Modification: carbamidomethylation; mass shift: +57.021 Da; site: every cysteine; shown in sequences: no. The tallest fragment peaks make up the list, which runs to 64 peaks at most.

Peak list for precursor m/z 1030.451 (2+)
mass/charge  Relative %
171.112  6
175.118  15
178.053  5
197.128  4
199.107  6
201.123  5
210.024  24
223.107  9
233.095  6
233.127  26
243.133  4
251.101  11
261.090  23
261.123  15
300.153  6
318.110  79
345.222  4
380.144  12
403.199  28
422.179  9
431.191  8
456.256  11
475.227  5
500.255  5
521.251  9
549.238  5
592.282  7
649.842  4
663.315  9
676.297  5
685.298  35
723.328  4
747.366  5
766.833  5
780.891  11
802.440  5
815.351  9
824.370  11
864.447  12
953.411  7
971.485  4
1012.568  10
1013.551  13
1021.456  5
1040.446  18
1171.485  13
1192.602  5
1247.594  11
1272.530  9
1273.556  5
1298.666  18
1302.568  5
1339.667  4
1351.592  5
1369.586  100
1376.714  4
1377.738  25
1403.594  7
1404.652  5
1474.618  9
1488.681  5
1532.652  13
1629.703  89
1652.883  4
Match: MEGLPYPTMSETMAVCSR 99%
Mods: only the fixed ones | Molecular formula: C85H138N22O29S4 | Calculated mass: 2058.8883 Da | Matched intensity: 67% | Bonds covered: 15 of 17 | From protein: Origin recognition complex subunit 1 (Orc1, Q9Z1N2) | Position in protein: 787-804 | Organism: Mus musculus | Residues the ladder does not order: M1-E2, C16-S17
Peak assignments: {"internal-GL": 171.112, "y1": 175.118, "internal-PT": 199.107, "a2": 233.095, "internal-PY-28": 233.127, "b2": 261.090, "internal-PY": 261.123, "internal-EGL": 300.153, "b3": 318.110, "a4": 403.199, "y3": 422.179, "b4": 431.191, "y4": 521.251, "y5": 592.282, "y12-18(2+)": 676.297, "y12(2+)": 685.298, "y6": 723.328, "y13(2+)": 766.833, "y14(2+)": 815.351, "y7": 824.370, "y8": 953.411, "precursor-18(2+)": 1021.456, "y9": 1040.446, "y10": 1171.485, "y11": 1272.530, "y12-18": 1351.592, "y12": 1369.586, "y13": 1532.652, "y14": 1629.703}

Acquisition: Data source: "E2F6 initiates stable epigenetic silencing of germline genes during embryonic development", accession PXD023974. Origin (species): Mus musculus. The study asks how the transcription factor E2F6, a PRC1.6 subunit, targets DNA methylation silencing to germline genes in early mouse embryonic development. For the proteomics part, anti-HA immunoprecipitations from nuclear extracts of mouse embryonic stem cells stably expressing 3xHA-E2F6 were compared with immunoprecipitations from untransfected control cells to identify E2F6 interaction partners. Sample conditions: strain: E14TG2a embryonic stem cells; material: nuclear extract; genotype: 3xHA-E2F6 expressing; treatment: anti-HA immunoprecipitation. These spectra were measured on Q Exactive Plus.